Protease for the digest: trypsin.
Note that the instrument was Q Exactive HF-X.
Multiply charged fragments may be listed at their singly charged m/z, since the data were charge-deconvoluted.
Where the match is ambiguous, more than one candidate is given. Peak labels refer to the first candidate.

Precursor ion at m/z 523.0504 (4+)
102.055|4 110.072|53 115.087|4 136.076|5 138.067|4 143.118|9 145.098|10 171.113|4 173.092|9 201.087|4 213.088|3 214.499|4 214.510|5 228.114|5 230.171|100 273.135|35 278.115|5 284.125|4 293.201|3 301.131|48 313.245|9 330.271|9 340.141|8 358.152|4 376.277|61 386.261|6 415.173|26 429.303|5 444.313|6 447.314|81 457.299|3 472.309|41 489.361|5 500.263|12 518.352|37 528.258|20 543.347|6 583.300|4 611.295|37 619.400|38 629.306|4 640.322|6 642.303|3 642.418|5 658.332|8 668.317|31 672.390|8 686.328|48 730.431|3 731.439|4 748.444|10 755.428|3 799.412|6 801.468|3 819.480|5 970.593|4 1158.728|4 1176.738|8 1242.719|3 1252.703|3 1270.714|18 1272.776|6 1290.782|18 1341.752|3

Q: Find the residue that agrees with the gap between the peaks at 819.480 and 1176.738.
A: The gap equals 357.258 and corresponds to lysine (K) with a TMT 6/10/11-plex tag, which has a residue mass of 357.258.

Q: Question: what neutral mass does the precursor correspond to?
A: The value is 2088.172 Da, the product of (m/z − 1.00728) and 4.

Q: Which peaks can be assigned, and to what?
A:
- y1+ +K(+229.16), 376.277
- y2+ +A, 447.314
- y3+ +A, 518.352
- y4+ +T, 619.400
- y5+ +E, 748.444
- y6+ +A, 819.480
- y7+ +K(+229.16), 1176.738
- y8+ +N, 1290.782
- b2+ +HY, 301.131
- b3+ +G, 358.152
- b4+ +G, 415.173
- b5+ +L, 528.258
- b6+ +T, 629.306
- b7+ +G, 686.328
- b8+ +L, 799.412
- b10+ +NK(+229.16), 1270.714
- b11+ +A, 1341.752
- y2-H2O+, 429.303
- y5-H2O+, 730.431
- y6-H2O+, 801.468
- y7-H2O+, 1158.728
- y8-H2O+, 1272.776
- b3-H2O+, 340.141
- b6-H2O+, 611.295
- b7-H2O+, 668.317
- b10-H2O+, 1252.703
- a2+, 273.135
- a5+, 500.263
- a7+, 658.332
- a10+, 1242.719
- internal-GL-CO, 143.118
- internal-TA-CO, 145.098
- internal-GL, 171.113
- internal-TA, 173.092
- internal-AE, 201.087
- internal-YGG, 278.115
- internal-NK(+229.16)-CO, 444.313
- internal-NK(+229.16), 472.309
- internal-NK(+229.16)A, 543.347
- internal-GLNK(+229.16), 642.418
- internal-NK(+229.16)AE, 672.390
- imm. E, 102.055
- imm. H, 110.072
- imm. Y, 136.076
- whole tag, 230.171

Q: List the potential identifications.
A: HYGGLTGLNK(+229.16)AETAAK(+229.16) [99%]

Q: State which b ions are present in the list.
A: b2, b3, b4, b5, b6, b7, b8, b10 and b11.

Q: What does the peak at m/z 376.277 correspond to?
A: Peak m/z 376.277 -> y1+: the last residue (K), charge 1+.

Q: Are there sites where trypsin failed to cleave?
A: 1, on the C-terminal side of K10.